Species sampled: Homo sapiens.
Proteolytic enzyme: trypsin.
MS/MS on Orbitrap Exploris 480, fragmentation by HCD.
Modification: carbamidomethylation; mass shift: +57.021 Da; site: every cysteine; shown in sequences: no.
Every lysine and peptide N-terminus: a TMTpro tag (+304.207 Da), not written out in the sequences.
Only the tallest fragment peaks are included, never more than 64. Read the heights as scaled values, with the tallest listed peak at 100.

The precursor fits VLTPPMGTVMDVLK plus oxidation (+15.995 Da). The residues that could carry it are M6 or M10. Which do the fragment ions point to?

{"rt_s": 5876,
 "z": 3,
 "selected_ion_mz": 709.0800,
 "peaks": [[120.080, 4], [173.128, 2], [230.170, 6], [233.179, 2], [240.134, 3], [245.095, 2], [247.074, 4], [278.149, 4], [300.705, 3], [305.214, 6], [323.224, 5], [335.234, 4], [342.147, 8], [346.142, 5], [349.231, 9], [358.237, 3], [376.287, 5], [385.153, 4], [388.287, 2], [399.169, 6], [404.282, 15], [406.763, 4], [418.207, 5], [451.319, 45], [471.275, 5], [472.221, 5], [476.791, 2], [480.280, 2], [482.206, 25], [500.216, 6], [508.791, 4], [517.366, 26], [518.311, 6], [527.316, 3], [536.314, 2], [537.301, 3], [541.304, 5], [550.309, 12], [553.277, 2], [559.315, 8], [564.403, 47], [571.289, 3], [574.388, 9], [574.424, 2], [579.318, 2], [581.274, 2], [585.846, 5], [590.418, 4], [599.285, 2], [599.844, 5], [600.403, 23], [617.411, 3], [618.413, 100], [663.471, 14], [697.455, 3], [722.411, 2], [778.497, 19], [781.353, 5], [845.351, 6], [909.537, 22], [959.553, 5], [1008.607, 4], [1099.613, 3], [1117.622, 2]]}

Modification at M6 explains y5 at 909.537, b6 at 959.553 and y6 at 1008.607; modification at M10 does not. The location is M6: VLTPPM[Oxidation]GTVMDVLK.

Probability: 99%
Marked peaks: {"internal PM[Oxidation]": 245.10, "internal MD": 247.07, "tag ion": 305.21, "internal PPM[Oxidation]": 342.15, "internal VMD": 346.14, "a1": 376.29, "internal PPM[Oxidation]G": 399.17, "b1": 404.28, "y1": 451.32, "internal PPM[Oxidation]GT": 500.22, "b2": 517.37, "y2": 564.40, "a3": 590.42, "internal PPM[Oxidation]GTV": 599.29, "b3-H2O": 600.40, "b3": 618.41, "y3": 663.47, "b4-H2O": 697.46, "y4": 778.50, "y5": 909.54, "b6": 959.55, "y6": 1008.61, "b8-H2O": 1099.61, "b8": 1117.62}